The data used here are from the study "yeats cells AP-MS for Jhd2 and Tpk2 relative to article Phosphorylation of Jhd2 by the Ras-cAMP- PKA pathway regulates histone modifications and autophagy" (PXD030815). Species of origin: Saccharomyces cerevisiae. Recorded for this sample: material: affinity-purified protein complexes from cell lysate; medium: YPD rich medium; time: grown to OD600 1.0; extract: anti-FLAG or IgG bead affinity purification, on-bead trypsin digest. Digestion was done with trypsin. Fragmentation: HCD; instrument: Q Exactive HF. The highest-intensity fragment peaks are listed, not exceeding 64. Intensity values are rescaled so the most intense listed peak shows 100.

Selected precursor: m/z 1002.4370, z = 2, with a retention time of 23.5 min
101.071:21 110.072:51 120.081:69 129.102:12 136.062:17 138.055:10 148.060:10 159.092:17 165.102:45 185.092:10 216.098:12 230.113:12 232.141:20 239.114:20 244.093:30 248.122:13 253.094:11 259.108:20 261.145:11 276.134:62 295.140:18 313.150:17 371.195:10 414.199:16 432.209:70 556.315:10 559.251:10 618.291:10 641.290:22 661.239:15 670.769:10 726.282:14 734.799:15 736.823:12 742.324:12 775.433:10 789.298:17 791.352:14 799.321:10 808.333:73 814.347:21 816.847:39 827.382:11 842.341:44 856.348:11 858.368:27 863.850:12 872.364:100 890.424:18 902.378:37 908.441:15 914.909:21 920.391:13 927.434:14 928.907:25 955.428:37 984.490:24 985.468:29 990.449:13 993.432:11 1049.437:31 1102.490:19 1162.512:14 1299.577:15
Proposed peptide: FQQDDAHIFC(+57.02)THDQIE
How sure: high, 90%
Lower-ranked matches: none found
Chemical formula: C86H122N24O30S
Error: +5.7 ppm
Explained intensity: 55%
Cleavages seen: 9 of 15
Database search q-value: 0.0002
Cleavage: one end was not made by the enzyme
Order taken from the database: F1-Q2, Q3-A6, C10-T11, H12-D13
Fragment assignments: 101.071: imm Q, 110.072: imm H, 120.081: imm F, 148.060: y1, 216.098: internal-QD-CO, 239.114: internal-TH, 244.093: internal-QD, 253.094: internal-HD, 259.108: b2-NH3, 261.145: y2, 276.134: b2, 371.195: y3-H2O, 641.290: y5, 799.321: b13-H2O++, 808.333: b13++, 814.347: a7, 842.341: b7, 856.348: y14-NH3++, 863.850: b14-NH3++, 872.364: b14++, 920.391: b15-NH3++, 927.434: a8, 928.907: b15++, 955.428: b8, 993.432: prec-H2O++, 1049.437: y8, 1102.490: b9, 1162.512: y9, 1299.577: y10